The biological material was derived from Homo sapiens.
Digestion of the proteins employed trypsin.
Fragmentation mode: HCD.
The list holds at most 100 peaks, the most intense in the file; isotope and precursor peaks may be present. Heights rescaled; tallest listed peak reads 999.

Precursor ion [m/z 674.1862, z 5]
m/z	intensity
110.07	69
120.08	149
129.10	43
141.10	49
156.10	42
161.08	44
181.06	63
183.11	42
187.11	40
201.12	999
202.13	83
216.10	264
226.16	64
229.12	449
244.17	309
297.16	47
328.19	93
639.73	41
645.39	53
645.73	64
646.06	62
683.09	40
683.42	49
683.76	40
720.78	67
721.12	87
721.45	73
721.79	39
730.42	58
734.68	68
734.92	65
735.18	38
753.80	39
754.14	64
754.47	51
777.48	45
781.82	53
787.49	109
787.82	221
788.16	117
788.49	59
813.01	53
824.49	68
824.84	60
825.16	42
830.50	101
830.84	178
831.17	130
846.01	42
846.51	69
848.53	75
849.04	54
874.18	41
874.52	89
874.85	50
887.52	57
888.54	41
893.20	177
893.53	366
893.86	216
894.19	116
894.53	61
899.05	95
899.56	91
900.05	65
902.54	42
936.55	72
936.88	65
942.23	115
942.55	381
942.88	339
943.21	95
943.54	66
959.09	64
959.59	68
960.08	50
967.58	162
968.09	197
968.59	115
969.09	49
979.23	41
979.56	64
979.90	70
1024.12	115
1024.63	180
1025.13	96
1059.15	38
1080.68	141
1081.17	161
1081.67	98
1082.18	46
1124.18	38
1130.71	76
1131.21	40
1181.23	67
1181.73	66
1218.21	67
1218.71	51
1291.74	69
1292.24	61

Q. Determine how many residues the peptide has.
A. 29 residues.

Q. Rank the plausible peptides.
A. DIVSQFGMETVILHTALMLKKRIVVYHPK
Confidence in the match: 99%

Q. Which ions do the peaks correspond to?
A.
- 201.12: a2+
- 229.12: b2+
- 893.53: y23+++ isotope
- 244.17: y2+
- 216.10: int(SQ)
- 787.82: y20+++ isotope
- 893.86: y23+++ 2nd isotope
- 968.09: y16++ isotope
- 1024.63: y17++ isotope
- 830.84: y21+++ isotope
- 893.20: y23+++
- 967.58: y16++
- 1081.17: y18++ isotope
- 120.08: imm(F)
- 1080.68: y18++
- 831.17: y21+++ 2nd isotope
- 788.16: y20+++ 2nd isotope
- 894.19: y23+++ 3rd isotope
- 968.59: y16++ 2nd isotope
- 1024.12: y17++
- 942.23: y24+++
- 787.49: y20+++
- 830.50: y21+++
- 1081.67: y18++ 2nd isotope
- 1025.13: y17++ 2nd isotope
- 899.05: y15++
- 328.19: b3+
- 899.56: y15++ isotope
- 874.52: y22+++ isotope
- 721.12: y18+++ isotope
- 202.13: a2+ isotope
- 848.53: y14++
- 721.45: y18+++ 2nd isotope
- 110.07: imm(H)
- 959.59: y16-NH3++ isotope
- 720.78: y18+++
- 645.73: y16+++ isotope
- 226.16: y2-H2O+
- 754.14: y19+++ isotope
- 959.09: y16-NH3++
- 646.06: y16+++ 2nd isotope
- 788.49: y20+++ 3rd isotope
- 849.04: y14++ isotope
- 813.01: y13++
- 645.39: y16+++
- 754.47: y19+++ 2nd isotope
- 874.85: y22+++ 2nd isotope
- 969.09: y16++ 3rd isotope
- 683.42: y17+++ isotope
- 1082.18: y18++ 3rd isotope
- 129.10: y1-H2O+
- 874.18: y22+++
- 683.76: y17+++ 2nd isotope
- 683.09: y17+++
- 187.11: int(VS)
- 721.79: y18+++ 3rd isotope
- 753.80: y19+++

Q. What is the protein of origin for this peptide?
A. DENN domain-containing protein 10 (DENND10, Q8TCE6), residues 161 to 189; it is shared, with other genes numbering 1.

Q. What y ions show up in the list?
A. y2, y13, y14, y15, y16, y17, y18, y19, y20, y21, y22, y23 and y24.